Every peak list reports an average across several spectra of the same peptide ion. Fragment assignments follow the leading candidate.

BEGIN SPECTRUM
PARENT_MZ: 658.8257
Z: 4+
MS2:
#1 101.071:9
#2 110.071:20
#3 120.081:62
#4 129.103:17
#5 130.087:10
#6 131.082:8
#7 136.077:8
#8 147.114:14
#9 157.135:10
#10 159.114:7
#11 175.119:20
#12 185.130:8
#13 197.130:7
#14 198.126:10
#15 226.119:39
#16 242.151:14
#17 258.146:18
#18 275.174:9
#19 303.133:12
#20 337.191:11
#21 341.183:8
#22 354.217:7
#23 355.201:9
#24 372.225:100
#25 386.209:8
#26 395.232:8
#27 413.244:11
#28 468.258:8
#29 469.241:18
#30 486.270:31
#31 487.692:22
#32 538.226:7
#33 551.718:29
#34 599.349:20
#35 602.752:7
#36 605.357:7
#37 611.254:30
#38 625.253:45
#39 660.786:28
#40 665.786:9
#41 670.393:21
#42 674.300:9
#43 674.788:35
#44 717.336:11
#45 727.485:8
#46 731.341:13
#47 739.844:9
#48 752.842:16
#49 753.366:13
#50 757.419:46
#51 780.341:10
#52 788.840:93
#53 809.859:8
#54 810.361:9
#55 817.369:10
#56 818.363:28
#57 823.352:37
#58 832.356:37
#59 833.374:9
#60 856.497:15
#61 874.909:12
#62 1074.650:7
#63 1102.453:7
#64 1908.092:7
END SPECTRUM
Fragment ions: 147.114 y1, 275.174 y2, 372.225 y3, 486.270 y4, 599.349 y5, 670.393 y6, 757.419 y7, 856.497 y8, 1102.453 b9, 129.103 y1-H2O, 130.087 y1-NH3, 258.146 y2-NH3, 354.217 y3-H2O, 355.201 y3-NH3, 468.258 y4-H2O, 469.241 y4-NH3, 386.209 int SAIN, 101.071 immonium Q, 120.081 immonium F
Best match: FGQNFLNDQFVIDSIVSAINPQK and a potassium ion in place of a proton (+37.956 Da), position not fixed by the fragments - 0.90
Protein: Ribosomal RNA small subunit methyltransferase A (rsmA, P06992)
Location: 15-37

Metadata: organism=Escherichia coli. These are HCD spectra.